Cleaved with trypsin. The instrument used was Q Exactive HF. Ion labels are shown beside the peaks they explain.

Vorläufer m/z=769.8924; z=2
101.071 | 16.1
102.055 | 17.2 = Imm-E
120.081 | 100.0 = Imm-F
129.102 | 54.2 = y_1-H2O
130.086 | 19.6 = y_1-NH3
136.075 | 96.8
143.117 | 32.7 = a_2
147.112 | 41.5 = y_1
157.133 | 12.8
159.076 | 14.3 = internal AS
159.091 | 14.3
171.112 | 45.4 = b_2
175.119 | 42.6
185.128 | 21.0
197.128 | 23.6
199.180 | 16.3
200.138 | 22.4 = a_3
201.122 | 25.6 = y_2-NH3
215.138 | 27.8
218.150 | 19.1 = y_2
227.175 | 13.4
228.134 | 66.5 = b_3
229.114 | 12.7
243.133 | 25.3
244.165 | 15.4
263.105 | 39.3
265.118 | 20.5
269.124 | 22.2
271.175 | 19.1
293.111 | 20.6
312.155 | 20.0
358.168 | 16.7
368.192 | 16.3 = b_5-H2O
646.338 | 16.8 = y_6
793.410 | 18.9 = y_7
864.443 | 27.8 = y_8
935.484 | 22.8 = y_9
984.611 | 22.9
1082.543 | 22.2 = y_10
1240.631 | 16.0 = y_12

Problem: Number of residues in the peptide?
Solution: 16 residues in total.

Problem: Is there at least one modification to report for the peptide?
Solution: Yes. Reportable: deamidation on Q12.

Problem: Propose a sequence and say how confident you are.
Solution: {"VAGASAFAAFAQ(deam)EVAK": "95%"}